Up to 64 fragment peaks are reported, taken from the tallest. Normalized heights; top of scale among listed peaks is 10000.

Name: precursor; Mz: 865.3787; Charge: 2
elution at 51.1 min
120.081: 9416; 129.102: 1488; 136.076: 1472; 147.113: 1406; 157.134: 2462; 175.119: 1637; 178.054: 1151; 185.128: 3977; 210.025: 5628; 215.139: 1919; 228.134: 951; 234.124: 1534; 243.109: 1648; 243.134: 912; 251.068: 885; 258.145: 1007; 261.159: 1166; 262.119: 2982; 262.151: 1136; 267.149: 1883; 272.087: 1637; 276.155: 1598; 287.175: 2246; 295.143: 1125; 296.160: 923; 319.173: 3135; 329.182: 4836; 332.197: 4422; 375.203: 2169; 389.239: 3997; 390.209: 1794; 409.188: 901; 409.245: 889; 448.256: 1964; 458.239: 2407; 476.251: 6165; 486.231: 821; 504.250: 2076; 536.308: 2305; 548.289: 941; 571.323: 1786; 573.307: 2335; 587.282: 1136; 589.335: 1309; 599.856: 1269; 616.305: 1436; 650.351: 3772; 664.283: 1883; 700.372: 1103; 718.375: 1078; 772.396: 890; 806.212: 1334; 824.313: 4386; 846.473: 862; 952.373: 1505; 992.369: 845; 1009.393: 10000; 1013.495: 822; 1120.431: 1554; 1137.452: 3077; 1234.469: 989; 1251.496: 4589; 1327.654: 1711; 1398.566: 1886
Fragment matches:
- 175.119: y1
- 262.151: y2
- 319.173: y3
- 390.209: y4
- 504.250: y5
- 664.283: y6
- 824.313: y7
- 952.373: y8
- 1009.393: y9
- 1137.452: y10
- 1251.496: y11
- 1398.566: y12
- 185.128: b2
- 332.197: b3
- 992.369: y9-NH3
- 1120.431: y10-NH3
- 1234.469: y11-NH3
- 157.134: a2
- 234.124: internal-FN-CO
- 243.109: internal-NQ
- 261.159: internal-LF
- 262.119: internal-FN
- 267.149: internal-FF-CO
- 295.143: internal-FF
- 409.188: internal-FFN
- 120.081: Imm-F
Putative peptide: ALFFNQGQC(+57.02)C(+57.02)NAGSR [99%]
PTMs: carbamidomethylation on C9 and carbamidomethylation on C10
Molecular formula: C71H108N24O23S2
Intensity explained: 51%
Bond coverage: 13 of 14
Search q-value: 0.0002
Precursor neutral mass: 1728.743 Da
Order not fixed by the main ion series: A1-L2

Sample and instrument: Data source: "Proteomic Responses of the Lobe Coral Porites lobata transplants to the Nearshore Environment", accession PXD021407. organism=Porites lobata. Coral host S9 fraction in 6 M urea, centrifuged to remove zooxanthellae; reduced, alkylated, trypsin-digested; nanoLC C18 (5-35% acetonitrile, 90 min) on Q Exactive, top-20 DDA, triplicate injections, QC every 5th injection. For digestion, trypsin was used. Note that the data were acquired on Q Exactive with HCD fragmentation.